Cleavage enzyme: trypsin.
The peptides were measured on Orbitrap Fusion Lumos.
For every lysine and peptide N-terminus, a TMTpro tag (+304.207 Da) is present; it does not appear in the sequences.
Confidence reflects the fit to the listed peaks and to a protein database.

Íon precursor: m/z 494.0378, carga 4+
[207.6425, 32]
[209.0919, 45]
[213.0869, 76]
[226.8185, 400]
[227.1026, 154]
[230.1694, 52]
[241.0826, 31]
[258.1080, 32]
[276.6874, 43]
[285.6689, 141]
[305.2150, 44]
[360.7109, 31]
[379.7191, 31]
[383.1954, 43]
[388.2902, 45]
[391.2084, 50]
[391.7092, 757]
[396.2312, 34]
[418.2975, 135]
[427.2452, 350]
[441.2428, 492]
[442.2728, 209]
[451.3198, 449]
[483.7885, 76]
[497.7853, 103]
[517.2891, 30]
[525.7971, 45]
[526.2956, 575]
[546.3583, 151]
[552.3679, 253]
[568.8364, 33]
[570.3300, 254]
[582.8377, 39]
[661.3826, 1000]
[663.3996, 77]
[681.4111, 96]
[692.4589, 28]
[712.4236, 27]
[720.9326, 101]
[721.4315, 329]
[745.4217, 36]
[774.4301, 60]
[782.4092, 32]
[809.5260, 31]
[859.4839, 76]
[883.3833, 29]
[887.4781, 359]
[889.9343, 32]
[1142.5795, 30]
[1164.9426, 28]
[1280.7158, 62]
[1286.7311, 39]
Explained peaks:
mz,ion
451.3198,y1
552.3679,y2
276.6874,y2++
681.4111,y3
442.2728,b1
570.3300,b2
285.6689,b2++
782.4092,b4
391.7092,b4++
441.2428,b5++
497.7853,b6++
526.2956,b7++
582.8377,b8++
663.3996,y3-H2O
396.2312,y4-H2O++
383.1954,b4-NH3++
517.2891,b7-H2O++
213.0869,int PD
258.1080,int QE
305.2150,tag ion
Interpretation: HQPDVIGLQETK (confidence 0.99)
Mods: only the fixed ones
Molecular formula: C75[13C]14H147N19[15N]4O26
Calculated monoisotopic mass: 1972.1239 Da
Explained intensity: 49%